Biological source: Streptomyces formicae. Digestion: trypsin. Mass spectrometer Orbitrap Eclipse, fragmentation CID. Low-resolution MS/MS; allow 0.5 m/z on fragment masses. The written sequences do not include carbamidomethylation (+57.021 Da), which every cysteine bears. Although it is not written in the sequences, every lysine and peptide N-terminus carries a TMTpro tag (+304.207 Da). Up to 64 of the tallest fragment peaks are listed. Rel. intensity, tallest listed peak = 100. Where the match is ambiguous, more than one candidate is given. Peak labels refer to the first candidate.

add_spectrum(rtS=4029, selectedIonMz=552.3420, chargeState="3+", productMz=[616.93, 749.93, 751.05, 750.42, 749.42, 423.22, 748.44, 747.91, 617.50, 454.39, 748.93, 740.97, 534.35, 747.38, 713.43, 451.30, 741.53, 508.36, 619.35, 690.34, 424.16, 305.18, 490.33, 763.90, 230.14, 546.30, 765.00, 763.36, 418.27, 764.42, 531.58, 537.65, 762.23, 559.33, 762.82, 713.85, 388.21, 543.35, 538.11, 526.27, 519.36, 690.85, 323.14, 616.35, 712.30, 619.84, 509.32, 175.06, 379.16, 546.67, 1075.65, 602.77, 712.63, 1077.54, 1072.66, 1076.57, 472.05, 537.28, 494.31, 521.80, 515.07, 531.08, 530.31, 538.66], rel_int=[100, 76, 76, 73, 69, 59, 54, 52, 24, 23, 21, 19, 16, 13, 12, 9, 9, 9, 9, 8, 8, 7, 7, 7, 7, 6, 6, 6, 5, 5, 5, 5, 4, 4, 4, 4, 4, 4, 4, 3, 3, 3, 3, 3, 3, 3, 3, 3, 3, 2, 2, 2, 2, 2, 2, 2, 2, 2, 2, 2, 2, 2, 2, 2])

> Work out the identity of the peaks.
mz,ion
175.06,y1 +R
423.22,y3 +FT
538.11,y4 +D
748.44,y6 +PL
619.35,y8++ +GK
418.27,b1 +I
454.39,b3++ +GK
559.33,b5++ +PL
616.93,b6++ +D
690.34,b7++ +F
740.97,b8++ +T
424.16,y3 iso1

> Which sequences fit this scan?
1. IGKPLDFTR, high, 99%

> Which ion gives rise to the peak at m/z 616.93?
m/z 616.93 is assigned as b6++, that is, the first 6 residues (IGKPLD), charge 2+.